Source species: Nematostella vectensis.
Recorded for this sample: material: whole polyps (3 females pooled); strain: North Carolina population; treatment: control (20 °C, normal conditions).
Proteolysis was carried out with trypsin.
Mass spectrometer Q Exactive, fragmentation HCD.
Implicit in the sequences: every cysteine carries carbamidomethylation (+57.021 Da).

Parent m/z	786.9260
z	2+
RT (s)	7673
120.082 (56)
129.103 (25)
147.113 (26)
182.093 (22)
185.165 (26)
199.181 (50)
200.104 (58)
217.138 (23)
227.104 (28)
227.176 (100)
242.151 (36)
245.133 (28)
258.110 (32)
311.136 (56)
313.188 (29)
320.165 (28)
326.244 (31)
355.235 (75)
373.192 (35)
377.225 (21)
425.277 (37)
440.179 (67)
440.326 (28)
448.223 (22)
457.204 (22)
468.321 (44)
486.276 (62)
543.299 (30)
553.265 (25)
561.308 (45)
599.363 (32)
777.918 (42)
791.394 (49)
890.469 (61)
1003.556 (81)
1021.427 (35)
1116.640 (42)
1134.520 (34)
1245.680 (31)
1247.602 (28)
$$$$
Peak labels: 129.103 = y1-H2O, 147.113 = y1, 182.093 = b2-H2O, 200.104 = b2, 311.136 = b3-NH3, 326.244 = internal IIV, 377.225 = y3, 440.179 = b4-NH3, 457.204 = b4, 553.265 = b5-NH3, 777.918 = precursor-H2O++, 791.394 = y7, 890.469 = y8, 1003.556 = y9, 1116.640 = y10, 1245.680 = y11
Match: QAQEIIVDLADMVK
Probability correct: 99%
Elemental formula: C68H117N17O23S | Precursor error: +9.2 ppm | Share of listed intensity explained: 41% | Cleavages seen: 8 of 13 | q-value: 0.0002 | Organism: Nematostella vectensis | Measured neutral mass: 1571.837 Da | Order not shown by the fragments: Q1-A2, D8-D11, M12-V13